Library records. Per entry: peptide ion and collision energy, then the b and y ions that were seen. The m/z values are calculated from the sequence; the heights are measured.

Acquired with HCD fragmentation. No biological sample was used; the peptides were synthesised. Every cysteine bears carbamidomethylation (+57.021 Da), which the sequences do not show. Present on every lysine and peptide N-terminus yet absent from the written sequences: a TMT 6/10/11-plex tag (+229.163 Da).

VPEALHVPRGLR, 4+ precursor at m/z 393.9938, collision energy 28
* 175.12 <130> "y1"
* 278.84 <380> "y7+++"
* 299.69 <200> "y5++"
* 316.53 <70> "y8+++"
* 329.24 <999> "b1"
* 340.21 <50> "y9+++"
* 345.22 <40> "y3"
* 349.23 <360> "y6++"
* 410.25 <20> "b9+++"
* 415.58 <30> "y11+++"
* 417.76 <999> "y7++"
* 426.29 <20> "b2"
* 438.76 <10> "b6++"
* 474.30 <410> "y8++"
* 509.82 <420> "y9++"
* 555.33 <500> "b3"
* 574.34 <140> "y10++"
* 598.38 <230> "y5"
* 622.86 <30> "y11++"
* 626.37 <370> "b4"
* 697.45 <30> "y6"
* 739.46 <80> "b5"

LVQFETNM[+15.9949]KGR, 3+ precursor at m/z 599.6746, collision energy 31
* 175.12 <323> "y1"
* 232.14 <138> "y2"
* 295.20 <292> "y3++"
* 343.25 <768> "b1"
* 368.72 <92> "y4++"
* 425.74 <46> "y5++"
* 442.32 <446> "b2"
* 476.27 <999> "y6++"
* 540.79 <46> "y7++"
* 570.38 <692> "b3"
* 589.40 <31> "y3"
* 614.32 <77> "y8++"
* 678.35 <184> "y9++"
* 717.45 <369> "b4"
* 727.88 <446> "y10++"
* 736.43 <15> "y4"
* 783.44 <77> "b9++"
* 811.95 <261> "b10++"
* 846.49 <738> "b5"
* 850.48 <15> "y5"
* 947.54 <108> "b6"
* 951.52 <15> "y6"
* 1080.57 <15> "y7"

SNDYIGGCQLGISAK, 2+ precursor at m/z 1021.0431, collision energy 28
* 376.28 <250> "y1"
* 534.34 <500> "y3"
* 546.27 <999> "b3"
* 704.45 <250> "y5"
* 709.34 <250> "b4"
* 822.42 <250> "b5"
* 1219.67 <250> "y10"

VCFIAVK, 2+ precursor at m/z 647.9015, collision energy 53
* 329.24 <909> "b1"
* 330.24 <90> "y4++"
* 376.28 <509> "y1"
* 475.34 <160> "y2"
* 489.27 <999> "b2"
* 546.38 <120> "y3"
* 636.34 <460> "b3"
* 659.47 <40> "y4"
* 749.42 <140> "b4"
* 820.46 <60> "b5"

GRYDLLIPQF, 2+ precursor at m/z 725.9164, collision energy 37
* 166.09 <40> "y1"
* 294.14 <130> "y2"
* 391.20 <519> "y3"
* 417.74 <340> "b5++"
* 443.29 <40> "b2"
* 474.28 <729> "b6++"
* 504.28 <30> "y4"
* 530.82 <390> "b7++"
* 579.35 <120> "b8++"
* 606.36 <20> "b3"
* 643.38 <90> "b9++"
* 721.38 <440> "b4"
* 834.47 <370> "b5"
* 947.55 <999> "b6"
* 1060.64 <509> "b7"
* 1285.75 <10> "b9"

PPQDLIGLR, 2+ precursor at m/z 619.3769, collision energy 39
* 175.12 <609> "y1"
* 288.20 <50> "y2"
* 327.22 <60> "b1"
* 345.22 <110> "y3"
* 456.27 <20> "y8++"
* 458.31 <80> "y4"
* 552.33 <70> "b3"
* 571.39 <759> "y5"
* 667.36 <999> "b4"
* 686.42 <80> "y6"
* 780.45 <330> "b5"
* 814.48 <50> "y7"
* 893.53 <110> "b6"
* 911.53 <380> "y8"
* 950.55 <150> "b7"

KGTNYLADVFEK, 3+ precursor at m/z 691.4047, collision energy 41
* 294.22 <40> "b1++"
* 322.73 <40> "b2++"
* 373.25 <140> "b3++"
* 376.28 <549> "y1"
* 430.27 <999> "b4++"
* 505.32 <380> "y2"
* 511.81 <689> "b5++"
* 568.35 <320> "b6++"
* 587.43 <80> "b1"
* 603.87 <130> "b7++"
* 644.45 <30> "b2"
* 652.39 <529> "y3"
* 661.38 <929> "b8++"
* 710.91 <60> "b9++"
* 745.50 <20> "b3"
* 751.46 <270> "y4"
* 784.45 <10> "b10++"
* 859.54 <200> "b4"
* 866.48 <210> "y5"
* 937.52 <250> "y6"
* 1022.60 <110> "b5"
* 1050.60 <80> "y7"
* 1135.69 <30> "b6"
* 1213.67 <20> "y8"
* 1321.75 <120> "b8"
* 1420.82 <10> "b9"
* 1485.78 <10> "y11"